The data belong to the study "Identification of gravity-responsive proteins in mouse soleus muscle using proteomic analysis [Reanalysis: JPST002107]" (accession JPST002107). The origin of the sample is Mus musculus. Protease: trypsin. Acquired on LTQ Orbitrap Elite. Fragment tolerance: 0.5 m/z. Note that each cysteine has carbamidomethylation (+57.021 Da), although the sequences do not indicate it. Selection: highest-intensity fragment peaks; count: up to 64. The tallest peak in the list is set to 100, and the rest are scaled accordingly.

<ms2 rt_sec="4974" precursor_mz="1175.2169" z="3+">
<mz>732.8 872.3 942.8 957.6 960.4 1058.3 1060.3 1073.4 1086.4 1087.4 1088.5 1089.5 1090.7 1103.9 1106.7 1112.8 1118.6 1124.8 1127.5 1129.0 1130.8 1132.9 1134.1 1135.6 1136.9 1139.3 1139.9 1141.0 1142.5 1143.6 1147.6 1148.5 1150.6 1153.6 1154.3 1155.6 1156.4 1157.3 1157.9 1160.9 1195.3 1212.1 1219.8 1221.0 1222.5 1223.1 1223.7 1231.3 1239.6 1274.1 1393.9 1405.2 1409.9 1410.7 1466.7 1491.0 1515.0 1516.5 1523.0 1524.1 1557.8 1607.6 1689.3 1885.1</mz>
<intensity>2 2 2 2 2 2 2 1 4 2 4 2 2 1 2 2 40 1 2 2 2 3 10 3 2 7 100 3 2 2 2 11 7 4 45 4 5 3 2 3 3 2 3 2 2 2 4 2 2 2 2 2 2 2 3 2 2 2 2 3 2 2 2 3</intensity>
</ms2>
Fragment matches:
* 957.6 = y(8)
* 1086.4 = y(9) +E
* 732.8 = y(13)²⁺
* 1409.9 = y(25)²⁺
* 1195.3 = b(9)
* 1466.7 = b(25)²⁺
* 1087.4 = y(9) isotope
Match: FRCP[Oxidation]ETLFQPSFIGM[Oxidation]ESAGIHETTYNSIMK
Certainty: less likely, 25%
Could also be: FRCPETLFQP[Oxidation]SFIGM[Oxidation]ESAGIHETTYNSIMK [less likely, 5%]
The fragments leave the site open.
Precursor neutral mass: 3522.629 Da